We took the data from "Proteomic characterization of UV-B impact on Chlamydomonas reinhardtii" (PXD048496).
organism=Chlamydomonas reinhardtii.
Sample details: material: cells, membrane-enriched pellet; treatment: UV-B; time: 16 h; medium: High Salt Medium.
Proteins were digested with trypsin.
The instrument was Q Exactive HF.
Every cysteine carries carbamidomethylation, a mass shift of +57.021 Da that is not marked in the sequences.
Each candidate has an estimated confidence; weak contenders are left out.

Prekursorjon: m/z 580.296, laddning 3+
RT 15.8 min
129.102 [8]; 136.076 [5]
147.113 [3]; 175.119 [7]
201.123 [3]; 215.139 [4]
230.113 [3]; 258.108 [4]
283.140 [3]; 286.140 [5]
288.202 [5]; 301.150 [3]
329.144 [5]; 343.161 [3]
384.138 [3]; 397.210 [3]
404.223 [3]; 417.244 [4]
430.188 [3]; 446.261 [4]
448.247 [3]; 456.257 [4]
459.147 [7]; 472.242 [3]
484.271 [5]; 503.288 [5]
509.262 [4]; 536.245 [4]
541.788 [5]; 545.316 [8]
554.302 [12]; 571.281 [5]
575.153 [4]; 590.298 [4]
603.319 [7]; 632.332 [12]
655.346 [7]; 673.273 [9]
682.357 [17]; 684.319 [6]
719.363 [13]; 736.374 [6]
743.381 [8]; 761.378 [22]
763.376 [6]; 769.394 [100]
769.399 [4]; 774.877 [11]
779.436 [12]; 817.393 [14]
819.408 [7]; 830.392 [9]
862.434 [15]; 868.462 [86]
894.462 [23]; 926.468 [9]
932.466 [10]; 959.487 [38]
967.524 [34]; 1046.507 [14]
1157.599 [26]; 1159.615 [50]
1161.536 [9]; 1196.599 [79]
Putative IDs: {"ATQEINN[Deamidated]VVSQHELR": 0.80, "ATQEIN[Deamidated]NVVSQHELR": 0.20}
The peaks do not settle the modification site.
Species: Chlamydomonas reinhardtii
Interpreted peaks for the leading candidate:
175.119 → y1
230.113 → internal TQ
258.108 → internal QE
283.140 → b3-H2O
288.202 → y2
301.150 → b3
329.144 → internal NN[Deamidated]V
343.161 → internal INN[Deamidated]
417.244 → y3
430.188 → b4
472.242 → internal TQEI
484.271 → y8++
541.788 → y9++
554.302 → y4
655.346 → y11++
682.357 → y5
769.394 → y6
868.462 → y7
967.524 → y8
1196.599 → y10